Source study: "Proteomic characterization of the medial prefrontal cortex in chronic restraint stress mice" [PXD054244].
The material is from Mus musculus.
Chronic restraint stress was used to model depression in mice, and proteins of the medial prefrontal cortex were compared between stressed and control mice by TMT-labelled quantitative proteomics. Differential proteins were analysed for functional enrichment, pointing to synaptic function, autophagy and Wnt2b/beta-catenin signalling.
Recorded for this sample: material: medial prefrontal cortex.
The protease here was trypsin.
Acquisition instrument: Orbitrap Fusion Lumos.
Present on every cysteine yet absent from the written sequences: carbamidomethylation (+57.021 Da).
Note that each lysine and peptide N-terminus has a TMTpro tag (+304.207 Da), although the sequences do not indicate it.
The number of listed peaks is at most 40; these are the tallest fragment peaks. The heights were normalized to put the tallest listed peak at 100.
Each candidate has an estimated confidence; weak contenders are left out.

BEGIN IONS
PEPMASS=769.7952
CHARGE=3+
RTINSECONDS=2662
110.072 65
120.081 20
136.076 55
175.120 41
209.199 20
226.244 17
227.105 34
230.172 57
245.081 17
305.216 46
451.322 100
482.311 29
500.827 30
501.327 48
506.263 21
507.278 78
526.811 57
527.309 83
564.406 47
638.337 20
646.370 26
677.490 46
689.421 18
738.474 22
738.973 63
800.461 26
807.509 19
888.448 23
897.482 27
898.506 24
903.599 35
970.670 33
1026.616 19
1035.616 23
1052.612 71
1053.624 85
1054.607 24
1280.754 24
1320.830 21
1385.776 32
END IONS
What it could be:
- RYSLIDPASPPELLK [90%]
Modified residues: only the fixed ones; Monoisotopic mass: 2306.3495 Da; Share of listed intensity explained: 37%; Backbone bonds with an ion: 6 of 14; Observed mass: 2306.364 Da
What each peak is: 136.076 (immonium Y); 305.216 (whole tag); 451.322 (y1); 500.827 (y6²⁺); 526.811 (b6²⁺); 564.406 (y2); 677.490 (y3); 903.599 (y5); 1052.612 (b6); 1053.624 (b6 isotope)